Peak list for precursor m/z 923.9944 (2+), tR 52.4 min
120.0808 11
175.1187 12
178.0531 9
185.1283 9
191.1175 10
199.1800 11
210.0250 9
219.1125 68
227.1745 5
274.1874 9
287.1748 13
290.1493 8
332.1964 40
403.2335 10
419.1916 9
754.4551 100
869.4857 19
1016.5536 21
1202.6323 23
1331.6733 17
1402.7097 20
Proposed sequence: FALIAEWFDPQAAIVR
Certainty: almost certain, 99%
Next best: -
Modified residues: none | Elemental formula: C89H131N21O22 | Precursor error: -1.9 ppm | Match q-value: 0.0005 | Residues whose order the peaks leave open: F1-A2, P10-I14
Interpreted peaks:
y7+: 754.4551
b2+: 219.1125
b3+: 332.1964
y10+: 1202.6323
y9+: 1016.5536
y12+: 1402.7097
y8+: 869.4857
y11+: 1331.6733
y1+: 175.1187
internal LI-CO: 199.1800
F immonium: 120.0808
a2+: 191.1175
internal AL: 185.1283
y2+: 274.1874
internal LI: 227.1745

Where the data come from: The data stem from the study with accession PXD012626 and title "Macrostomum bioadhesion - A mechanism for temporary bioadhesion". Sample species: Macrostomum lignano. Sample conditions: strain: DV1; material: adhesive footprints. The protease used was trypsin. Instrument: Q Exactive (fragmentation by HCD).